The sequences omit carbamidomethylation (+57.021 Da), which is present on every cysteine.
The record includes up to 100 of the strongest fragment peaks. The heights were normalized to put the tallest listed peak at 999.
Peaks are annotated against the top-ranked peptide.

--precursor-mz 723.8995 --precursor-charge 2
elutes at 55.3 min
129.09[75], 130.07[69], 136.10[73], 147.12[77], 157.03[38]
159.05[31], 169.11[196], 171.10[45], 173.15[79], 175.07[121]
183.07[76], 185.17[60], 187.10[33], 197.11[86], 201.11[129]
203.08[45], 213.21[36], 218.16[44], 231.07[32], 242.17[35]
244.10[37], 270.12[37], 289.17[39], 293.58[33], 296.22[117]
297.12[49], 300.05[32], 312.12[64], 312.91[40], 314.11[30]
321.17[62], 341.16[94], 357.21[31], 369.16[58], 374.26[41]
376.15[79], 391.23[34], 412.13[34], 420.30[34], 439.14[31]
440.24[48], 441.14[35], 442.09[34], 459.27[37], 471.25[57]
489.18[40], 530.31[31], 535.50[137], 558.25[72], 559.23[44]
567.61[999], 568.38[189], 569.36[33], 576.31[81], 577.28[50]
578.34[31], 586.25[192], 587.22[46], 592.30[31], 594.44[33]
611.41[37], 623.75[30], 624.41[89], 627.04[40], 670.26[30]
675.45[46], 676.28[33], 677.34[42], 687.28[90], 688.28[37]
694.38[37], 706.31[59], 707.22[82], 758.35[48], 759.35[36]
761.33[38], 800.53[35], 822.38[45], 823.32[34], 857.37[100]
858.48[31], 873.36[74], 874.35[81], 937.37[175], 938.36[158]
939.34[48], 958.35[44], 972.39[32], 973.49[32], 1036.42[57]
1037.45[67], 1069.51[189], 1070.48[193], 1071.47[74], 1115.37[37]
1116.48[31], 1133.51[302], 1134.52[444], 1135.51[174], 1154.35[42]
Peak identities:
147.12	y1
218.16	y2
289.17	y3
376.15	y4
489.18	y5
576.31	y6
675.45	y7
822.38	y8
937.37	y9
1036.42	y10
1133.51	y11
567.61	y11++
201.11	b2
958.35	b9
129.09	y1-H2O
471.25	y5-H2O
183.07	b2-H2O
296.22	b3-H2O
173.15	a2
Matches:
1. ISIPVDM[+15.9949]VSISAAK (very high, 99%)
Formula: C63H111N15O21S | Calculated mass: 1445.7800 Da | Precursor error: +3.1 ppm | Explained intensity: 33% | Cleavages seen: 12 of 13 | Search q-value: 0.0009 | Protein match: Nebulin (NEB, P20929) | Residues the ladder does not order: I1-S2

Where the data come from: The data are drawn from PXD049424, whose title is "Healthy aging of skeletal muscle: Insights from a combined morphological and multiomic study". The sample material stems from Homo sapiens. Label-free proteomic profiling of healthy human skeletal muscle biopsies from two groups, to describe molecular differences in muscle under physiological conditions. The proteomes of the two groups were compared as part of a combined morphological, transcriptomic and proteomic study. Sample conditions: material: skeletal muscle biopsy; clinical group: healthy (no neuromuscular disorder); extract: whole tissue protein lysate, tryptic digest. The proteins underwent trypsin digestion. Setup: Orbitrap Fusion Lumos, HCD. The fragment scans are low resolution (about ±0.5 m/z).